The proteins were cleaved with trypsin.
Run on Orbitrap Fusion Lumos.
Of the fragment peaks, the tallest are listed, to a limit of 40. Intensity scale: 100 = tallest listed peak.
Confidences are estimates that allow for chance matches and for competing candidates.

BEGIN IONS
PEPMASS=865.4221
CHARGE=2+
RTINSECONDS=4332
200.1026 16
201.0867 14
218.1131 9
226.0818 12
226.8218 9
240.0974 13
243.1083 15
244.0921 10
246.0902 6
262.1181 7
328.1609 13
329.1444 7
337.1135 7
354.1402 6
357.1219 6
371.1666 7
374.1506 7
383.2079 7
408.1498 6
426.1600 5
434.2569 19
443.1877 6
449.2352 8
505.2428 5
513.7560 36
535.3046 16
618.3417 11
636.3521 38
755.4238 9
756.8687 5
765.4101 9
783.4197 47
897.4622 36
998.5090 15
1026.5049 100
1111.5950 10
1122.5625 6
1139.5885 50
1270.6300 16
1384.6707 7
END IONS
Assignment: (+304.21)-ETTFNELMNQQA
Probability: 99%
Formula: C67[13C]7H117N17[15N]2O26S | Precursor error: -1.0 ppm | Explained intensity: 82% | Bond coverage: 10 of 11 | Precursor neutral mass: 1728.830 Da
Interpreted peaks:
- 1026.50: b6+
- 1139.59: b7+
- 783.42: b4+
- 636.35: b3+
- 897.46: b5+
- 434.26: b1+
- 535.30: b2+
- 200.10: y2-H2O+
- 1270.63: b8+
- 998.51: a6+
- 243.11: int. NQ
- 201.09: y2-NH3+
- 328.16: y3-H2O+
- 226.08: int. NE-H2O
- 618.34: b3-H2O+
- 244.09: int. NE
- 1111.60: a7+
- 218.11: y2+
- 765.41: b4-H2O+
- 755.42: a4+
- 329.14: y3-NH3+
- 1384.67: b9+
- 374.15: int. MNQ
- 262.12: int. FN
- 371.17: int. NQQ
- 1122.56: b7-NH3+
- 443.19: y4-NH3+
- 246.09: int. MN